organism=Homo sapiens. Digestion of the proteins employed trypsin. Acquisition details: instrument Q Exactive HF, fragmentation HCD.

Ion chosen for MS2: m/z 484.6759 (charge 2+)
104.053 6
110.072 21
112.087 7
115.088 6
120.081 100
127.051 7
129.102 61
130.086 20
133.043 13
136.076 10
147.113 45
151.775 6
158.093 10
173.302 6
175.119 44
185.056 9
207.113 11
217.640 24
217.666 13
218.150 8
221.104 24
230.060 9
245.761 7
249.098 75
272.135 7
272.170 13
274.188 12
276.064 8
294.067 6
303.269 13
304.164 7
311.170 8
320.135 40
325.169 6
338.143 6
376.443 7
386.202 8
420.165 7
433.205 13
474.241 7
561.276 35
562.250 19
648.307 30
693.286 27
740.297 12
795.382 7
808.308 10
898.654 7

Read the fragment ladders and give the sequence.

A precursor at m/z 484.6759 with charge 2+ means a neutral mass of 967.337 Da.

For the y series, read from the C-terminus and start from water plus a proton (19.018):
y1 175.119: +156.101 = R
y2 304.164: +129.045 = E
y3 433.205: +129.041 = E
y4 562.250: +129.045 = E
y5 693.286: +131.036 = M
y6 808.308: +115.022 = D
How far from the last y ion to MH+? 160.04 = C(+57.02)

Assigned peptide C(cam)DMEEER, theoretical mass 967.338 Da.

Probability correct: 99%
Annotation: y1 at 175.119, y5 at 693.286, y4 at 562.250, a1 at 133.043, y3 at 433.205, y6 at 808.308, y1-NH3 at 158.093, b2 at 276.064, R-NH3 immonium at 112.087, y2 at 304.164, M immonium at 104.053, y5-H2O 2+ at 338.143